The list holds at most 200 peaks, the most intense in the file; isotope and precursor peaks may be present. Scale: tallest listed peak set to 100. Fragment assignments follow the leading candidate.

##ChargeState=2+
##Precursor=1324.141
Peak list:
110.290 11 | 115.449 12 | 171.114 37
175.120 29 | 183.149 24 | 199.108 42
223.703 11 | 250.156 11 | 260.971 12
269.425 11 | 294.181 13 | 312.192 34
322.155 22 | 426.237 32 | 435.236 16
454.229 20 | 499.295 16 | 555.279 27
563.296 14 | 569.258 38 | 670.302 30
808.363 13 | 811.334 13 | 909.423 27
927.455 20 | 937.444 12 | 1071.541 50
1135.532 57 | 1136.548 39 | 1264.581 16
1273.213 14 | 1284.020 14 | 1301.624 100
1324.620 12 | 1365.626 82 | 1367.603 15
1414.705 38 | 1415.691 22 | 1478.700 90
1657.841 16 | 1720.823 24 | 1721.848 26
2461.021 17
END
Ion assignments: 1301.624 [y12-CH4SO] | 1478.700 [y13] | 1365.626 [y12] | 1135.532 [y10] | 1071.541 [y10-CH4SO] | 199.108 [b2] | 569.258 [internal PINED] | 171.114 [a2] | 312.192 [b3] | 426.237 [b4] | 670.302 [b6] | 175.120 [y1] | 555.279 [b5] | 909.423 [b9-H2O] | 1720.823 [y15] | 322.155 [y2] | 454.229 [internal PINE] | 927.455 [b9] | 435.236 [y3] | 499.295 [y4-CH4SO] | 1264.581 [y11] | 563.296 [y4] | 294.181 [b3-H2O] | 811.334 [b8-NH3]
ID: TPINEDGTVEIITEGSEEGLQIM[Oxidation]R
Confidence: 0.99
Mods: oxidation on M23 | Bond coverage: 14 of 23 | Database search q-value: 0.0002 | Protein: Threonine--tRNA ligase 1 (thrS, P18255) | Residues: 52-75 | Protein's organism: Bacillus subtilis | Order not shown by the fragments: T1-P2, G7-V9, E10-I11, G15-L20

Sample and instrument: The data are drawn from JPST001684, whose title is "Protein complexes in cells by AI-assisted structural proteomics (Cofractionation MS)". The sample analysed here came from Bacillus subtilis subsp. subtilis str. 168. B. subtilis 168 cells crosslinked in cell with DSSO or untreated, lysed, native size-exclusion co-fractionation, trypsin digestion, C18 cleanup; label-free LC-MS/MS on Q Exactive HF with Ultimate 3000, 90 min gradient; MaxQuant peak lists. Experimental condition: strain: 168. Digestion of the proteins employed trypsin.